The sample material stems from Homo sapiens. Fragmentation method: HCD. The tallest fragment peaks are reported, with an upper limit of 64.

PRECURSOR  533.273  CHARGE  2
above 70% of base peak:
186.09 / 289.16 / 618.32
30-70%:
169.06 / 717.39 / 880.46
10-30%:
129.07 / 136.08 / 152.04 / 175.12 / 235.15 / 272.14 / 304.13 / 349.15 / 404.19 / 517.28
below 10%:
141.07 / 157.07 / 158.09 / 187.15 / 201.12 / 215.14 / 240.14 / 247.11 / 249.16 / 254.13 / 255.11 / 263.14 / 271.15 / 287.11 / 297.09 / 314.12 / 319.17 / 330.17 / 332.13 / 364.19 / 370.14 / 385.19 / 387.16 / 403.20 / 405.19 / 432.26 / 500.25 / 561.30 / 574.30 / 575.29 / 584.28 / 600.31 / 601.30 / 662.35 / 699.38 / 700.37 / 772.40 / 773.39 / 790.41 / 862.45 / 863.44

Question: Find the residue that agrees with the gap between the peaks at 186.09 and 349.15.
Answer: Gap 163.06: tyrosine (Y), residue mass 163.06.

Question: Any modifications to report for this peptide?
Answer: None.

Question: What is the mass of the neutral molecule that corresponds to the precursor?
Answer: It comes to 1064.531 Da, via (m/z − 1.00728) × 2.

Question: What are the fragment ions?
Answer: 175.12 = y1 +R | 289.16 = y2 +N | 404.19 = y3 +D | 517.28 = y4 +L | 618.32 = y5 +T | 717.39 = y6 +V | 880.46 = y7 +Y | 186.09 = b2 +GQ | 349.15 = b3 +Y | 271.15 = y2-H2O | 272.14 = y2-NH3 | 387.16 = y3-NH3 | 500.25 = y4-NH3 | 600.31 = y5-H2O | 601.30 = y5-NH3 | 699.38 = y6-H2O | 700.37 = y6-NH3 | 862.45 = y7-H2O | 863.44 = y7-NH3 | 169.06 = b2-NH3 | 332.13 = b3-NH3 | 158.09 = a2 | 187.15 = internal TL-CO | 201.12 = internal VT | 215.14 = internal TL | 235.15 = internal YV-CO | 263.14 = internal YV | 330.17 = internal TLD | 364.19 = internal YVT | 136.08 = immonium Y

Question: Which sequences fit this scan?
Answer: GQYVTLDNR
How sure: almost certain, 99%